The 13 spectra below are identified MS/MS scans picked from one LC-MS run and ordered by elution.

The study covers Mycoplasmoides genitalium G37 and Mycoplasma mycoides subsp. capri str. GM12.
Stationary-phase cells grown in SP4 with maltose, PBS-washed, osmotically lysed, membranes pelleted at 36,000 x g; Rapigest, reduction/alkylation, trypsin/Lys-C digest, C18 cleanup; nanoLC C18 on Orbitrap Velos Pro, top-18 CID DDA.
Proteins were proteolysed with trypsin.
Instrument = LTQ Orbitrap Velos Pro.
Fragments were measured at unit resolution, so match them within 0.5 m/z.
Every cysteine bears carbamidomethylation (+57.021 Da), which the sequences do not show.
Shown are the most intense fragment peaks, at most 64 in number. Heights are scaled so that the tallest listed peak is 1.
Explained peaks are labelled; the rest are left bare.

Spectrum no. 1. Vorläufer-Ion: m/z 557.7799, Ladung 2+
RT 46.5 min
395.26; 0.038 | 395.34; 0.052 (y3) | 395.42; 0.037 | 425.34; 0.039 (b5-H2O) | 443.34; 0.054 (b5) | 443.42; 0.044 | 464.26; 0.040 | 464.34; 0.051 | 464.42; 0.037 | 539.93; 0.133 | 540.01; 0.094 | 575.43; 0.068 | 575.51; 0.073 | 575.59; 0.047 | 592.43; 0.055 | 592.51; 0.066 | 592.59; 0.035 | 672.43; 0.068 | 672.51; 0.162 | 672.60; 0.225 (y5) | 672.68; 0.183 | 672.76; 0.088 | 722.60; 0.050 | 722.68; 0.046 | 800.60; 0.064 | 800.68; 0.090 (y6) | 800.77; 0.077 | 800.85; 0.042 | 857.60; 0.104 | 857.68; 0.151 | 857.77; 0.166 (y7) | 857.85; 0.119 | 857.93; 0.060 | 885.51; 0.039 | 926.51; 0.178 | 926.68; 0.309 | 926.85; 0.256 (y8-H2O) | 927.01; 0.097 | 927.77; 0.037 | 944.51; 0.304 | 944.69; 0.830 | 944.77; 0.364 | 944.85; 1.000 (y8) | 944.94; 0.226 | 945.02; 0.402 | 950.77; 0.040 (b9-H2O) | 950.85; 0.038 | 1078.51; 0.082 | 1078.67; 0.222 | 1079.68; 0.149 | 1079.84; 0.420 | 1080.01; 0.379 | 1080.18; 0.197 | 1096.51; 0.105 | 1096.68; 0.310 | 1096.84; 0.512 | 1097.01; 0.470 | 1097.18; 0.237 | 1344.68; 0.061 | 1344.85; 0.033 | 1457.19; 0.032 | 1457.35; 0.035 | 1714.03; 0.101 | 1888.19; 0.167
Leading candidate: GLSGQYNTFK (strong, 90%)
Modifications: none; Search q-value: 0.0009

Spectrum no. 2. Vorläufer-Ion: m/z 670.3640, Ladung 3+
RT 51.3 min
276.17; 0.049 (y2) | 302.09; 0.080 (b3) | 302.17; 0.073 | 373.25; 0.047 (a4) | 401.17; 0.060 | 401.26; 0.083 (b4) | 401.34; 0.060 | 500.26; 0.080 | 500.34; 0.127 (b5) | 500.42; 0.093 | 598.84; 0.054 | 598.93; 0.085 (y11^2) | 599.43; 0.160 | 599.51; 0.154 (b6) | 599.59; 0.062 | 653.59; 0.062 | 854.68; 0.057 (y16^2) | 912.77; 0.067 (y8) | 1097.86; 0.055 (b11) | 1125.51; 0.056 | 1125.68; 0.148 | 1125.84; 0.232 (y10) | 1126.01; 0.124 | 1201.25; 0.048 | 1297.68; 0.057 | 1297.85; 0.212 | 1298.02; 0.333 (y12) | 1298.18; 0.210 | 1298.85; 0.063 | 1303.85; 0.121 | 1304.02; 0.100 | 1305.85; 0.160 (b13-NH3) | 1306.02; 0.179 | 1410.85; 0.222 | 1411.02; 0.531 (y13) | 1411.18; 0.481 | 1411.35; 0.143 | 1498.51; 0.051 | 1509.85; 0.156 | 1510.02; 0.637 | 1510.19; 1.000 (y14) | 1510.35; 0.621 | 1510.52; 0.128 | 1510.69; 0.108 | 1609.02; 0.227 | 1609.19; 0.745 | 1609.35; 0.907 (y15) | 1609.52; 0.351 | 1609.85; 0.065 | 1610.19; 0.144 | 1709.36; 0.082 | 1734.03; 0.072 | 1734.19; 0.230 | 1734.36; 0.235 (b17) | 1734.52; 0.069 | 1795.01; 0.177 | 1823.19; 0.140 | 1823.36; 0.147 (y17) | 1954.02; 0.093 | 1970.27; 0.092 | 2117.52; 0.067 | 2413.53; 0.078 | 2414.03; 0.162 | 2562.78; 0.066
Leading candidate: DADVVVITAGRPQKPGETR (strong, 90%)
Modifications: none; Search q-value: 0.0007

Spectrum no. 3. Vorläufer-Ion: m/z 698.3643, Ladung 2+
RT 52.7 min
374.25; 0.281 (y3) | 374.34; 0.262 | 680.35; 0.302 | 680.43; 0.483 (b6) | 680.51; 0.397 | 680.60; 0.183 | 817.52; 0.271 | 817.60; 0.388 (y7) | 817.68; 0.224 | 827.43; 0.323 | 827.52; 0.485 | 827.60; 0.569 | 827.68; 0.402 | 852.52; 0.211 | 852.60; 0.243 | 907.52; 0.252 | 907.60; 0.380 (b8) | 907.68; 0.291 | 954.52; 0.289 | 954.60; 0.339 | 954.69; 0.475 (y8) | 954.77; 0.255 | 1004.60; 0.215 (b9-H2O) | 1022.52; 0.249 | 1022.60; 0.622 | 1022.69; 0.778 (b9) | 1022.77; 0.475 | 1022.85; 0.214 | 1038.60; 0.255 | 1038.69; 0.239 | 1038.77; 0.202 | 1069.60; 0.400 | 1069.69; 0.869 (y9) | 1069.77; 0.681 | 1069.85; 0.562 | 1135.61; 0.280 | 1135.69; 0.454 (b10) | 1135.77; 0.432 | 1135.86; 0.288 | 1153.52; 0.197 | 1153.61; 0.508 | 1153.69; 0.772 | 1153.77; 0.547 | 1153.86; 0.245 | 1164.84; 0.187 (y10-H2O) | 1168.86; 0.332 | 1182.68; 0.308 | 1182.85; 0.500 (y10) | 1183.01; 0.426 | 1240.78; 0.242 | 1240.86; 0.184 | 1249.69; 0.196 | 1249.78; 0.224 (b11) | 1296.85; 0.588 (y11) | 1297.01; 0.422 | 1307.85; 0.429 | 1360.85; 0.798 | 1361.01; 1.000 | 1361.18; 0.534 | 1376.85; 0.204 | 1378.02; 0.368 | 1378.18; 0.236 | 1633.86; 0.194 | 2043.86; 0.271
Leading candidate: VNLDHTNIDINK (strong, 90%)
Modifications: none; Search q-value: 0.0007

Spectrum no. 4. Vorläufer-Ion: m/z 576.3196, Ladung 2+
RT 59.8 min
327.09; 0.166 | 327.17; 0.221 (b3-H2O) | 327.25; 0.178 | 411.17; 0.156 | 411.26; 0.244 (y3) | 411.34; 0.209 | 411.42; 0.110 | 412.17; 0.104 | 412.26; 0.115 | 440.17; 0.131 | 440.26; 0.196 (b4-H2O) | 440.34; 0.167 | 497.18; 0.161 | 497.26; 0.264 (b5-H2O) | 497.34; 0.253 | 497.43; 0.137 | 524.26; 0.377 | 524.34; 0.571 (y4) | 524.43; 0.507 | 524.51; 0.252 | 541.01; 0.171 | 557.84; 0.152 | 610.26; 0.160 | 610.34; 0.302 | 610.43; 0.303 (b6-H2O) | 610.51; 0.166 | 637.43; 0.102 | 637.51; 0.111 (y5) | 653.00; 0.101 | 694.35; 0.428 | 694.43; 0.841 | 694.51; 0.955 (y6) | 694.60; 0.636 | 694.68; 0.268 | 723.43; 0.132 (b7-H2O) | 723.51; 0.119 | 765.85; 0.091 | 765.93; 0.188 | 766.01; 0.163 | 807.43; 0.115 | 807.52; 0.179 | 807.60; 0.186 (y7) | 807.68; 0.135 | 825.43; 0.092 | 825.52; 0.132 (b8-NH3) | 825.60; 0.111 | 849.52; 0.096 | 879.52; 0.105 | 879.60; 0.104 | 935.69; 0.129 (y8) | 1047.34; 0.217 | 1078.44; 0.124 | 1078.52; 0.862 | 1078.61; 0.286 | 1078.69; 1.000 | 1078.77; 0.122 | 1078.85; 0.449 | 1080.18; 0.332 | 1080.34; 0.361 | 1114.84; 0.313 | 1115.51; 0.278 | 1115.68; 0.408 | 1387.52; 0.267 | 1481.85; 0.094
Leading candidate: ESQIGIITYK (strong, 90%)
Modifications: none; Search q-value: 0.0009

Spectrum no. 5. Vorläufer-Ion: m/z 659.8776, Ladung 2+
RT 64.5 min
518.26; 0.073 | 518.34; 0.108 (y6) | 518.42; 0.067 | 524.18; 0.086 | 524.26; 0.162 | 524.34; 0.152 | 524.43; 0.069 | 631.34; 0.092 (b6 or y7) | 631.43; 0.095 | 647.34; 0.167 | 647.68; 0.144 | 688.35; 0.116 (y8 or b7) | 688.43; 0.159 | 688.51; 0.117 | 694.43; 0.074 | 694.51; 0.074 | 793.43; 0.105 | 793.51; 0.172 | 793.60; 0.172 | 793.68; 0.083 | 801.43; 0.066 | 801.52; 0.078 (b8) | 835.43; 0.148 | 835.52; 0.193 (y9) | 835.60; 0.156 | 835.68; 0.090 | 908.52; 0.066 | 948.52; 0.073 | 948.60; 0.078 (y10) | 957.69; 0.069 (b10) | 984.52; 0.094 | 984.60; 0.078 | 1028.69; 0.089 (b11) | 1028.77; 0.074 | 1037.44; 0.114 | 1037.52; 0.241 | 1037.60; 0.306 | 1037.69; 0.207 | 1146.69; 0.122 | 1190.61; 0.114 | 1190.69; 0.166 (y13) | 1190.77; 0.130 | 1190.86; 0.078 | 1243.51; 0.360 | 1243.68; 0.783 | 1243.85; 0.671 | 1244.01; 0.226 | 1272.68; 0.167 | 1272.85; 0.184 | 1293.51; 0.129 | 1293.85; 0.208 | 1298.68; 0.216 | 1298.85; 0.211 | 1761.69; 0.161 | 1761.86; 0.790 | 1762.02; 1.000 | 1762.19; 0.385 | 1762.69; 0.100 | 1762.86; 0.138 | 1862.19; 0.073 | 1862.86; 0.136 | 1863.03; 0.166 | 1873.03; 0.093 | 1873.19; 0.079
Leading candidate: KGNALFGIGVASGK (strong, 90%)
Modifications: none; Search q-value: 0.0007

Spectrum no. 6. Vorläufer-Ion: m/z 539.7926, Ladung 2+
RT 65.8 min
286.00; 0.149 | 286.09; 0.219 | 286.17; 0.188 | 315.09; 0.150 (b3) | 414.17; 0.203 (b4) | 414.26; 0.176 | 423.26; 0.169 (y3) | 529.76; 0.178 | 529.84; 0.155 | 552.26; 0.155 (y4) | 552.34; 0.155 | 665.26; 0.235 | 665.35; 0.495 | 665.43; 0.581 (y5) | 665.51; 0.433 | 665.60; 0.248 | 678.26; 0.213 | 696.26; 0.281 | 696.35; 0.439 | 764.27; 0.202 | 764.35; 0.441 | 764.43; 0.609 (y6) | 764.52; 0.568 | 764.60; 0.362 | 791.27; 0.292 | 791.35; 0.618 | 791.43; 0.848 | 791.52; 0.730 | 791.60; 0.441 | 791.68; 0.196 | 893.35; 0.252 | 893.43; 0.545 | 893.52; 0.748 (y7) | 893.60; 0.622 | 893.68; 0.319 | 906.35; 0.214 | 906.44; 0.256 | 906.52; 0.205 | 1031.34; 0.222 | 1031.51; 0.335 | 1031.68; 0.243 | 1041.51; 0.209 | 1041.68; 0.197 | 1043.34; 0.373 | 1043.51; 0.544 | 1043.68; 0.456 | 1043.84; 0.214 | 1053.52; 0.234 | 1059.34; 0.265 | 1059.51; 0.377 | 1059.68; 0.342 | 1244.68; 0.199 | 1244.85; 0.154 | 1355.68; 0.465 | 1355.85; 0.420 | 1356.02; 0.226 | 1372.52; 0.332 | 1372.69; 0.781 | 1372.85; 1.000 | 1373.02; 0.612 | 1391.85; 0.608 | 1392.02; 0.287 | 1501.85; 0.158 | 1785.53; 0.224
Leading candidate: NAEVLEYIK (strong, 90%)
Modifications: none; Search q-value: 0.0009

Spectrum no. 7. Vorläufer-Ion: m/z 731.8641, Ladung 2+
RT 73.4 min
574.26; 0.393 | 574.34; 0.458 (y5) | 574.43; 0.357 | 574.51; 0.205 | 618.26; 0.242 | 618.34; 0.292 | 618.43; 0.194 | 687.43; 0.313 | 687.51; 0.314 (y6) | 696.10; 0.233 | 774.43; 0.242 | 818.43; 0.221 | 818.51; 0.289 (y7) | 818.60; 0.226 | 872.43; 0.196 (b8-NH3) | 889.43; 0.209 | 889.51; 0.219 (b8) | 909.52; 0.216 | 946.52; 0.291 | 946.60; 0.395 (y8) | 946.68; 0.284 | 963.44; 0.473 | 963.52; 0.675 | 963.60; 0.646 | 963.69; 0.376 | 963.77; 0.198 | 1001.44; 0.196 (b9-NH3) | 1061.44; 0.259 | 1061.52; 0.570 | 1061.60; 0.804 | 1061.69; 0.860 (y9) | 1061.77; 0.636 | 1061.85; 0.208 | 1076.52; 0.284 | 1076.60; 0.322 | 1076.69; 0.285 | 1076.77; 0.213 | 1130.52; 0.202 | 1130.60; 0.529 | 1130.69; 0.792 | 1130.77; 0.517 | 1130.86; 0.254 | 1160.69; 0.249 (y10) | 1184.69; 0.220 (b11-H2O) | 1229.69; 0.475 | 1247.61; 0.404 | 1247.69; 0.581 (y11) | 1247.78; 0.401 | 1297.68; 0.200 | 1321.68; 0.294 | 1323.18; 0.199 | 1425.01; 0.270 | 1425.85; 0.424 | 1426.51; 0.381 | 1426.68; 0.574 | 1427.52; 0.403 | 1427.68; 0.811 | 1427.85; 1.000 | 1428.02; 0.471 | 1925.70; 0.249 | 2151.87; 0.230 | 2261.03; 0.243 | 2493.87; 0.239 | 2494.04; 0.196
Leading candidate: TNSVDQMIELANK (strong, 90%)
Modifications: none; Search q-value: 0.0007

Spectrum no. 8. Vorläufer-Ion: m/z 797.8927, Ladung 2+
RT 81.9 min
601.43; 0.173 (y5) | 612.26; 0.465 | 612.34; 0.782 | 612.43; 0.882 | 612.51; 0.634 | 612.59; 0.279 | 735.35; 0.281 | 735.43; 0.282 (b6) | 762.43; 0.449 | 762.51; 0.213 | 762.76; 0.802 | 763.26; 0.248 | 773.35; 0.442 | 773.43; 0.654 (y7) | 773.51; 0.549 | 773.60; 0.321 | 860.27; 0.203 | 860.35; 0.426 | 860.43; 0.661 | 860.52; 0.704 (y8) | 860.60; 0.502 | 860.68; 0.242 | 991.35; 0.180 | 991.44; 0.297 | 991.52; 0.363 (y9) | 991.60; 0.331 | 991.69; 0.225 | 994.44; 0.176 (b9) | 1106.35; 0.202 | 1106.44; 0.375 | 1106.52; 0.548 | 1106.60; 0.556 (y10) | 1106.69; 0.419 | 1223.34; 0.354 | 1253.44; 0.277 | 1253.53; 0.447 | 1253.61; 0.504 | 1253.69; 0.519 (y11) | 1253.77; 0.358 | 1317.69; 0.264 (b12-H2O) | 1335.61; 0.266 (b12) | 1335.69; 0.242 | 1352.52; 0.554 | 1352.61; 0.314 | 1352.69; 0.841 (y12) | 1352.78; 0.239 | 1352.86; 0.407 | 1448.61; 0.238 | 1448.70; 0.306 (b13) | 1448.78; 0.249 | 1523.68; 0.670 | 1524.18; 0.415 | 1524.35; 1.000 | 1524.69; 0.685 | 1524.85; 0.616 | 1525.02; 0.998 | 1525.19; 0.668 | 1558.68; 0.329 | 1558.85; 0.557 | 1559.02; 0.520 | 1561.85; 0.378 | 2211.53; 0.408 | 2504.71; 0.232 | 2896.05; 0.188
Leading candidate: IEVFDMSGDNNIIK (strong, 90%)
Modifications: none; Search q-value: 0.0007

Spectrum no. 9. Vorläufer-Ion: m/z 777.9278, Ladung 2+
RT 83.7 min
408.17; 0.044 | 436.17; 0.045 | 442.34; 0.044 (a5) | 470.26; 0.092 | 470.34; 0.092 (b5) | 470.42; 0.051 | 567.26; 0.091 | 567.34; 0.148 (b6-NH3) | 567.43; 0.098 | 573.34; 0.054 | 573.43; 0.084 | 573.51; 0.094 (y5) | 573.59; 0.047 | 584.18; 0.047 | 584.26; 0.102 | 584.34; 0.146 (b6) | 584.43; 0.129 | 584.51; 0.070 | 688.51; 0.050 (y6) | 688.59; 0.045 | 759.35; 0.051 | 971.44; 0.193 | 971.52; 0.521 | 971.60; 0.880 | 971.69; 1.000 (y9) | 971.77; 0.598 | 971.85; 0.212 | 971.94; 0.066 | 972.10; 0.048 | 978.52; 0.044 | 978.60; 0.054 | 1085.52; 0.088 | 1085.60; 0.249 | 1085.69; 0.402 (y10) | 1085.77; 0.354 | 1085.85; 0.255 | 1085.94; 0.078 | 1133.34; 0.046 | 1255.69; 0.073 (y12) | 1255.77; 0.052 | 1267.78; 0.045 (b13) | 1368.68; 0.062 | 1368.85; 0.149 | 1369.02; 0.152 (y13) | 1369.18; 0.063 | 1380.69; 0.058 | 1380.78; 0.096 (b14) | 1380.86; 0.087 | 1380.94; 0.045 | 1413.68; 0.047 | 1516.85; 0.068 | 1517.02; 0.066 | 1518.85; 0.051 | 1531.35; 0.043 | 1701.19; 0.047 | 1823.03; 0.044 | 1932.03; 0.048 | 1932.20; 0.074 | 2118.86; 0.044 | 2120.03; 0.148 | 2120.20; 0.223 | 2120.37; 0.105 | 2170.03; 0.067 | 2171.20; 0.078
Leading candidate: ADLGLNPVSDATLIR (strong, 90%)
Modifications: none; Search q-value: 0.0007

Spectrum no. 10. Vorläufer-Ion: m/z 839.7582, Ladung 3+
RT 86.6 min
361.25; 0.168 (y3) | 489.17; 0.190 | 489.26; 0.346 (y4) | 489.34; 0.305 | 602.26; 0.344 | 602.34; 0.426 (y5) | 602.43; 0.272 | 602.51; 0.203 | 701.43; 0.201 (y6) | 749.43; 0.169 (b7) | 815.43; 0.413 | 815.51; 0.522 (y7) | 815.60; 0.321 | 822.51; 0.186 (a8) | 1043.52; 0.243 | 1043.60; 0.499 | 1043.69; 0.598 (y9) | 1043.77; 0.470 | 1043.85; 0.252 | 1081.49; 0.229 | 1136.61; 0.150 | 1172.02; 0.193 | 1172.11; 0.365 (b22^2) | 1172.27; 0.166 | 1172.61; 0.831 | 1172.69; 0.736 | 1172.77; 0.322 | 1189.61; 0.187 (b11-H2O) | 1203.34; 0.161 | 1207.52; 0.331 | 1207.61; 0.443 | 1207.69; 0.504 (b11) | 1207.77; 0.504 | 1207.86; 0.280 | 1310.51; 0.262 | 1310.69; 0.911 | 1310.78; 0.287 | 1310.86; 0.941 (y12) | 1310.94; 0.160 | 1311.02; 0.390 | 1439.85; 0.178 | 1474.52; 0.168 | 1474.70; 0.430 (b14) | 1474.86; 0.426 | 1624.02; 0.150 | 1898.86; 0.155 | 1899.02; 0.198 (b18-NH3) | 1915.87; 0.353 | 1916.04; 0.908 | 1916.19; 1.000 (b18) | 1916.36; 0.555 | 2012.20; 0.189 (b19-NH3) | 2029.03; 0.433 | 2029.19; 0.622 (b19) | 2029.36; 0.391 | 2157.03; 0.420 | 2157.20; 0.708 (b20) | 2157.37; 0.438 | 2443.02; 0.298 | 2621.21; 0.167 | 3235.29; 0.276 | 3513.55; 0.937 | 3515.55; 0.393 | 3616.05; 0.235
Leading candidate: TQIFSTATDNQPAVDINVLQGER (strong, 90%)
Modifications: none; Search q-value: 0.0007

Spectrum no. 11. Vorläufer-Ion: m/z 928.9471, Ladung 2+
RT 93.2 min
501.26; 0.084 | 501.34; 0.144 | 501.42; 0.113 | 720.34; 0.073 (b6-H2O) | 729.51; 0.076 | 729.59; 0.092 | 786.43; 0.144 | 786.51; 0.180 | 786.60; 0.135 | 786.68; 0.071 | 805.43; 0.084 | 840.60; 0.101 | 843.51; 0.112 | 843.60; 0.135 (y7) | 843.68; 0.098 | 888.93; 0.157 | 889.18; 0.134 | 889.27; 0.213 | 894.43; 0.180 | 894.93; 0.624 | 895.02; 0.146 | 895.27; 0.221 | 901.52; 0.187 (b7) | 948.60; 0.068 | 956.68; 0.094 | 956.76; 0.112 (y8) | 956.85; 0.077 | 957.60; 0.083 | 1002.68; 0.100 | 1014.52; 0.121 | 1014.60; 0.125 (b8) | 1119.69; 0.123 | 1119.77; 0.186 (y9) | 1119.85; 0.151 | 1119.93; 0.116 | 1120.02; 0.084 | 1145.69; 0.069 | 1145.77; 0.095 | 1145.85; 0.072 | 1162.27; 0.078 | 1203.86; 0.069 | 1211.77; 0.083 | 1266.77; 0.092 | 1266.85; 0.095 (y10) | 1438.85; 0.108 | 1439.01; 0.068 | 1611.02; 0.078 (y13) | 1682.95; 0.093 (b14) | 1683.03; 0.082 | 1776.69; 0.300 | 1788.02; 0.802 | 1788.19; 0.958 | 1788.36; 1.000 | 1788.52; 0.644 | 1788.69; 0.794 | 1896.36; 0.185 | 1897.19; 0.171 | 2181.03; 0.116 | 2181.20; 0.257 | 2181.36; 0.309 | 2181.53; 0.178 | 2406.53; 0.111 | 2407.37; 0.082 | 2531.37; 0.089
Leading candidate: DMQDTFYLDNNLVLR (strong, 90%)
Modifications: none; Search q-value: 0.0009

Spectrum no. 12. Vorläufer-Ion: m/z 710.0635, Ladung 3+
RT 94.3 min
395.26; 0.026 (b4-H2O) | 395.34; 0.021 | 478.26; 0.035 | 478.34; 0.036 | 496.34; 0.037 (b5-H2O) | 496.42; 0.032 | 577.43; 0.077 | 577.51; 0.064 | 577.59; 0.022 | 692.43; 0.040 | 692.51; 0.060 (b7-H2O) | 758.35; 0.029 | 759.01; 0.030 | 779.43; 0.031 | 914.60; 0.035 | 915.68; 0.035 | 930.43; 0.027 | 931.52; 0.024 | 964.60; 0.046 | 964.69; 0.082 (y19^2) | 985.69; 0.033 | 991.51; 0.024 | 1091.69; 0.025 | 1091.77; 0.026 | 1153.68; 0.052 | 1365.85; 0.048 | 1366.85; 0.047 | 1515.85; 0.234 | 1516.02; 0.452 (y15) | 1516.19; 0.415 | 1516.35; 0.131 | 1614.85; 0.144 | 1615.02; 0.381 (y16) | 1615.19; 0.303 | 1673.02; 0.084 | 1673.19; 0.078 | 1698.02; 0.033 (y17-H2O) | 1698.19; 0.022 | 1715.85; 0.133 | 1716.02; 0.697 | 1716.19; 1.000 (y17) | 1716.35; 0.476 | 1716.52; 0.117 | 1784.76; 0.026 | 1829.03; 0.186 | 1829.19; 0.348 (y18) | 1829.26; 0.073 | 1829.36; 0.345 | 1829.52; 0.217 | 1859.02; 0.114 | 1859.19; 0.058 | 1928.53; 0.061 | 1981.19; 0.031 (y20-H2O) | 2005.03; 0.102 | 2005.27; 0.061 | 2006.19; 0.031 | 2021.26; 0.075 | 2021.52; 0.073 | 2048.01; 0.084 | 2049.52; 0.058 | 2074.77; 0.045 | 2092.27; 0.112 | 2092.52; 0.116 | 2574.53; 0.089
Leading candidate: EAVITVPGVVGLANFSANNKK (strong, 90%)
Modifications: none; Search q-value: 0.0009

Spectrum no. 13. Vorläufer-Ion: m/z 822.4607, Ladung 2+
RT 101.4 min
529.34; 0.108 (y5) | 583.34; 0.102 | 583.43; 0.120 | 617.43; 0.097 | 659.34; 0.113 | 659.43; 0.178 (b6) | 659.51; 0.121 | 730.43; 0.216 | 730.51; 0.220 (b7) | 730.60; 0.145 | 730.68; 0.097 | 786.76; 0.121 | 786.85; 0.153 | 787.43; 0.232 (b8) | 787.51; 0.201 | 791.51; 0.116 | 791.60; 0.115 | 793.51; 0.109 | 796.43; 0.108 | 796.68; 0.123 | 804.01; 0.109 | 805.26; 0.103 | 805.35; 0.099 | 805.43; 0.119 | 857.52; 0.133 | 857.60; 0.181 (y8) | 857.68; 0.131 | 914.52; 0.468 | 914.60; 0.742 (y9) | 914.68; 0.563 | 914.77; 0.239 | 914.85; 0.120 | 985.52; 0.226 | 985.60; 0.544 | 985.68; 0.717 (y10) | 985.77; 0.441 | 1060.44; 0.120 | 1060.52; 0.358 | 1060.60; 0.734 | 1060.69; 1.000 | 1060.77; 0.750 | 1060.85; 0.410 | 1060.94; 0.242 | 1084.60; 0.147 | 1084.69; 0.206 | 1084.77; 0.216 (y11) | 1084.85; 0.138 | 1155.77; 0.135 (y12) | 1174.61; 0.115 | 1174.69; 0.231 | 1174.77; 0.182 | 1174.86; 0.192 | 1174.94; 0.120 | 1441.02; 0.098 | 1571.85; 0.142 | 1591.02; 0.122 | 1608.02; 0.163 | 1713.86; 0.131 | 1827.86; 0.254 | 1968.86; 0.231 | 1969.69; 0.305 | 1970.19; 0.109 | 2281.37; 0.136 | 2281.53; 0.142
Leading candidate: LLDFAVAGDNVGALLR (strong, 90%)
Modifications: none; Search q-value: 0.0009